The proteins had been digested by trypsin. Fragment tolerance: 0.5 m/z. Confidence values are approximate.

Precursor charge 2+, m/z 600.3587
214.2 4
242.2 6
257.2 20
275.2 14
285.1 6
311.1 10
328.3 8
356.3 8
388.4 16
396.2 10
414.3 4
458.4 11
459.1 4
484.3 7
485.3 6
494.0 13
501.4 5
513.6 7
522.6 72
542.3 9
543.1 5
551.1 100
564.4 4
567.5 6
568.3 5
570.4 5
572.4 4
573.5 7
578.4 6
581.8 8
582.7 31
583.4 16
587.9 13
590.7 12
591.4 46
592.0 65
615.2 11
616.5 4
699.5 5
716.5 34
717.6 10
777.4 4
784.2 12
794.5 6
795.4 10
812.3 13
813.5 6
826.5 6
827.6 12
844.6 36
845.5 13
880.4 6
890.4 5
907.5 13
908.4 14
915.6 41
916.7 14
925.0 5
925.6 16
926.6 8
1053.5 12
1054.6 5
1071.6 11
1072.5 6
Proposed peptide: VGGAAQTNIIKK [99%]
Modifications: none | Molecular formula: C52H94N16O16 | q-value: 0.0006 | Residues the ladder does not order: T7-N8
Ions assigned: b3 214.2 | a4 or y2-H2O 257.2 | y2 275.2 | b4 285.1 | a5 328.3 | b5 356.3 | y3 388.4 | y8++ 458.4 | b6 484.3 | y9++ 494.0 | y4 501.4 | y10++ 522.6 | y11++ 551.1 | precursor-H2O++ 591.4 | y6 716.5 | y6 isotope 717.6 | b9-H2O 794.5 | b9-NH3 795.4 | b9 812.3 | b9 isotope 813.5 | y7-H2O 826.5 | y7-NH3 827.6 | y7 844.6 | y7 isotope 845.5 | b10-H2O 907.5 | b10-NH3 908.4 | y8 915.6 | y8 isotope 916.7 | b10 925.6 | b10 isotope 926.6 | b11 1053.5 | b11 isotope 1054.6